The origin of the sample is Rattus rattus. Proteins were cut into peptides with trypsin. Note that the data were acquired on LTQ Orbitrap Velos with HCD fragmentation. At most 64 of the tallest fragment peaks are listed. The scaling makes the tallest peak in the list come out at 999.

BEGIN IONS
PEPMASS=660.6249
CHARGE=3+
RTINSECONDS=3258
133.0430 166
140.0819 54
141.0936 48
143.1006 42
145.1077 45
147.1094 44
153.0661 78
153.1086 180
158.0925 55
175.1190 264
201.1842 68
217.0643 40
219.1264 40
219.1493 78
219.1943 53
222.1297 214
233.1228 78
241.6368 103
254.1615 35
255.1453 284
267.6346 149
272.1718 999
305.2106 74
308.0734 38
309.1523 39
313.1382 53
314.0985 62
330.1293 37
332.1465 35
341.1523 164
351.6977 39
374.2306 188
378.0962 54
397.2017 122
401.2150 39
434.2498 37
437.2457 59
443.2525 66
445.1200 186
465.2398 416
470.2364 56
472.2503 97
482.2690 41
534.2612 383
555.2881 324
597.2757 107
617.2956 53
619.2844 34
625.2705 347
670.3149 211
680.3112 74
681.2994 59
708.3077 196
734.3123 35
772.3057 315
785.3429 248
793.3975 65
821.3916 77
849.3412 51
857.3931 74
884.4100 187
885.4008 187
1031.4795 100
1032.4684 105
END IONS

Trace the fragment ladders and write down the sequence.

From precursor m/z 660.6249 and charge 3+, the neutral mass comes to 1978.853 Da.

y ions: C-terminus first, starting mass water plus a proton (19.018):
y1 175.1190: +156.1012 = R
y2 272.1718: +97.0528 = P
y3 401.2150: +129.0432 = E
y4 472.2503: +71.0353 = A
y5 619.2844: +147.0341 = M(+15.99)
y6 734.3123: +115.0279 = D
y7 849.3412: +115.0289 = D
End of the y ladder to MH+: 1130.52 = a gap (residues unknown)

b series | from N-terminus | start H+ (1.007):
b1 465.2398: +464.2325 = C(+57.02) with the terminal +304.21
b2 625.2705: +160.0307 = C(+57.02)
b3 772.3057: +147.0352 = M(+15.99)
b4 885.4008: +113.0951 = L/I
b5 1032.4684: +147.0676 = F

Between the cleavages of b 1032.4684 and y 849.3412, by the precursor mass: 99.06 = V

Spectrum assigned to [iTRAQ8plex]-C[Carbamidomethyl]C[Carbamidomethyl]M[Oxidation]LFVDDM[Oxidation]AEPR (calc. 1978.856 Da). The masses do not tell L from I, so that choice is not read from the ladders.

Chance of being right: 0.99
Fragment annotation: 175.12 is y1, 272.17 is y2, 401.22 is y3, 472.25 is y4, 619.28 is y5, 734.31 is y6, 849.34 is y7, 465.24 is b1, 625.27 is b2, 772.31 is b3, 885.40 is b4, 1032.47 is b5, 158.09 is y1-NH3, 254.16 is y2-H2O, 255.15 is y2-NH3, 555.29 is y5-CH4SO, 670.31 is y6-CH4SO, 785.34 is y7-CH4SO, 884.41 is y8-CH4SO, 1031.48 is y9-CH4SO, 708.31 is b3-CH4SO, 821.39 is b4-CH4SO, 437.25 is a1, 597.28 is a2, 857.39 is a4, 308.07 is internal-C[Carbamidomethyl]M[Oxidation], 330.13 is internal-VDD, 378.10 is internal-DDM[Oxidation], 133.04 is immonium C(cam), 305.21 is cleaved tag